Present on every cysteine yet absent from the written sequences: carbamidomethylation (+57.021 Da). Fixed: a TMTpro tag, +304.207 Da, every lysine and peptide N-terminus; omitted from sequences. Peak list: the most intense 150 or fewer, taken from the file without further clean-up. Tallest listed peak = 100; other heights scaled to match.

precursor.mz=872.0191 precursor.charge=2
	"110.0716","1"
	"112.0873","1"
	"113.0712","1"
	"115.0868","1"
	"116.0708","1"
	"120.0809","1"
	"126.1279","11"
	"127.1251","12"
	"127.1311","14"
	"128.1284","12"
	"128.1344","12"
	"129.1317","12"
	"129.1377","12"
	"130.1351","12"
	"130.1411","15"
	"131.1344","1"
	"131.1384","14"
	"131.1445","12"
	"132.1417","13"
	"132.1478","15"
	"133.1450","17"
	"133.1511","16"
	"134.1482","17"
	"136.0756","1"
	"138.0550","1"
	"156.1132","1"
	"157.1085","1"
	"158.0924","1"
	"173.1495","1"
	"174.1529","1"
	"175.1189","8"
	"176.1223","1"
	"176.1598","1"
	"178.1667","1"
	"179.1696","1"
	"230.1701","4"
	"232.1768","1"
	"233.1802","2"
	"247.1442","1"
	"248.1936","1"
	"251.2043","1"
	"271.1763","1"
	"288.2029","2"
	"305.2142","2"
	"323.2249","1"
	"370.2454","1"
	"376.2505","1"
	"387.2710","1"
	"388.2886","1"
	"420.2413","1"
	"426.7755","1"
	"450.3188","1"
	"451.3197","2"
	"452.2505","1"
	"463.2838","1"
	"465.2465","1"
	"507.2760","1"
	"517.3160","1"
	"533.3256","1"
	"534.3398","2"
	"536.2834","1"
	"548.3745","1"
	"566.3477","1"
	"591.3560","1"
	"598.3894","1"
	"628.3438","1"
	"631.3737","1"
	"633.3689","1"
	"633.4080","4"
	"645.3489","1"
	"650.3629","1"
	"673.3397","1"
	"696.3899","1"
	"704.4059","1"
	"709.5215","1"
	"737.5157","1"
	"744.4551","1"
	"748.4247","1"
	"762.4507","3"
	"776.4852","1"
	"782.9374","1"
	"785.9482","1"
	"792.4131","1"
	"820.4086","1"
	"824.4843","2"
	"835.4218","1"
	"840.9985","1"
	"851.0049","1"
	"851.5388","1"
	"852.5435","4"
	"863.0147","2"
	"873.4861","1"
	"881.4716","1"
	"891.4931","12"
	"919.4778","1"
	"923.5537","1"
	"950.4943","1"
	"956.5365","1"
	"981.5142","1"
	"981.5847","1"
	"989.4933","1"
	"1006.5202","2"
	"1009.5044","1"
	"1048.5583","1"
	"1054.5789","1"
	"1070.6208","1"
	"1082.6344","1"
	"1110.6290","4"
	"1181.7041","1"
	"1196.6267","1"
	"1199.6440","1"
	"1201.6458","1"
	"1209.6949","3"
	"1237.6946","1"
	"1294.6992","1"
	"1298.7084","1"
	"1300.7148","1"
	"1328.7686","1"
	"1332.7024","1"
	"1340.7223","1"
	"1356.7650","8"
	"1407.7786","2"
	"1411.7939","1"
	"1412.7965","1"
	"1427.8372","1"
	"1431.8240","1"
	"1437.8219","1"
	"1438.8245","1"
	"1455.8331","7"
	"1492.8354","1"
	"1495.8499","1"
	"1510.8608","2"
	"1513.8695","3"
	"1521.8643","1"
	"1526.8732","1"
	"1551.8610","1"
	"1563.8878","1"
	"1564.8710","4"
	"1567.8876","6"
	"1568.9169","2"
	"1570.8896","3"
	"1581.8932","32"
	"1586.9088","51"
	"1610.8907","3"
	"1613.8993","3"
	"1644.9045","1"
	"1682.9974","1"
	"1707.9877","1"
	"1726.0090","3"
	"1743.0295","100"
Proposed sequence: KDEEVFVIR (0.99)
Formula: C67[13C]14H133N15[15N]4O22 | Calculated monoisotopic mass: 1742.0224 Da | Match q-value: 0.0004 | From protein: Xin actin-binding repeat-containing protein 1-like (LOC103065898, A0A9F5MTW9) | Position in protein: 907-915 | Protein's organism: Python bivittatus | Measured neutral mass: 1742.024 Da | Order not fixed by the main ion series: none
Peak annotations: 112.0873 is imm. R-NH3 | 120.0809 is imm. F | 126.1279 is reporter | 127.1251 is reporter | 127.1311 is reporter | 128.1284 is reporter | 128.1344 is reporter | 129.1317 is reporter | 129.1377 is reporter | 130.1351 is reporter | 130.1411 is reporter | 131.1344 is reporter | 131.1384 is reporter | 131.1445 is reporter | 132.1417 is reporter | 132.1478 is reporter | 133.1450 is reporter | 133.1511 is reporter | 134.1482 is reporter | 157.1085 is y1-H2O+ | 158.0924 is y1-NH3+ | 175.1189 is y1+ | 176.1223 is y1+ isotope | 271.1763 is y2-NH3+ | 288.2029 is y2+ | 305.2142 is cleaved tag | 370.2454 is y3-NH3+ | 387.2710 is y3+ | 517.3160 is y4-NH3+ | 534.3398 is y4+ | 633.4080 is y5+ | 709.5215 is a1+ | 737.5157 is b1+ | 762.4507 is y6+ | 852.5435 is b2+ | 863.0147 is parent-H2O++ | 891.4931 is y7+ | 981.5847 is b3+ | 989.4933 is y8-NH3+ | 1006.5202 is y8+ | 1082.6344 is a4+ | 1110.6290 is b4+ | 1181.7041 is a5+ | 1209.6949 is b5+ | 1328.7686 is a6+ | 1356.7650 is b6+ | 1427.8372 is a7+ | 1437.8219 is b7-H2O+ | 1455.8331 is b7+ | 1568.9169 is b8+ | 1743.0295 is parent+

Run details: Species of origin: Python bivittatus. Sample conditions: material: heart ventricle tissue; mixed: pooled feeding timepoints (TMT multiplex). The proteins underwent trypsin digestion. For these measurements the instrument was Q Exactive HF-X. Where isotope peaks gave a fragment's charge, it was converted to its singly charged m/z.